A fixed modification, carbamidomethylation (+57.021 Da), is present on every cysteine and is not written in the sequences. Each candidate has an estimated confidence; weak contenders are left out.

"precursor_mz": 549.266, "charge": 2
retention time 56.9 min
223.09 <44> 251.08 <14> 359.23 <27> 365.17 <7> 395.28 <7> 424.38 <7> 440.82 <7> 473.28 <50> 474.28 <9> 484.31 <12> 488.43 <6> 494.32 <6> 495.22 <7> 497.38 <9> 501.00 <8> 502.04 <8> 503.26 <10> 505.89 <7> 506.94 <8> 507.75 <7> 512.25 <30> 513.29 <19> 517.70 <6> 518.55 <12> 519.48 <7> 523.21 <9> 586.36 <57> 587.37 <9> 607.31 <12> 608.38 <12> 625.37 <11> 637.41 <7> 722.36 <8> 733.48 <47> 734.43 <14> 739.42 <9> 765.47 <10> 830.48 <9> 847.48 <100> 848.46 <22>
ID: SYNFINPDK
Conf.: firm, 99%
Other candidates: none close
Modified residues: none; Elemental formula: C50H72N12O16; Calculated monoisotopic mass: 1096.5189 Da; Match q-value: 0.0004; Species: Mesomycoplasma hyopneumoniae; Measured neutral mass: 1096.517 Da; Order not fixed by the main ion series: P7-K9
Assigned peaks:
- a2, 223.09
- b2, 251.08
- y3, 359.23
- b3, 365.17
- y7^2, 424.38
- y4, 473.28
- y4+i, 474.28
- b4-H2O, 494.32
- b4-NH3, 495.22
- y8^2, 505.89
- b4, 512.25
- y5, 586.36
- y5+i, 587.37
- b5-H2O, 607.31
- b5, 625.37
- b6-NH3, 722.36
- y6, 733.48
- y6+i, 734.43
- b6, 739.42
- y7-NH3, 830.48
- y7, 847.48
- y7+i, 848.46

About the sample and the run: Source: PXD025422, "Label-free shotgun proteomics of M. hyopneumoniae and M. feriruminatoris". The study's record names Mesomycoplasma hyopneumoniae 232 and Mycoplasma feriruminatoris. Whole-proteome label-free shotgun comparison of a slow-growing mycoplasma (M. hyopneumoniae) and a fast-growing one (M. feriruminatoris) to study proteome features linked to growth rate. Cells of each species were grown in their own medium, lysed with urea or SDS buffer, with two biological replicates per condition and species. Recorded for this sample: strain: 232; material: cells; medium: Hayflick medium without glucose with 0.5% sodium pyruvate; time: 48 h growth. The protease used was trypsin. Spectra were acquired by CID fragmentation; the instrument was LTQ Orbitrap Velos. Fragment tolerance: 0.5 m/z.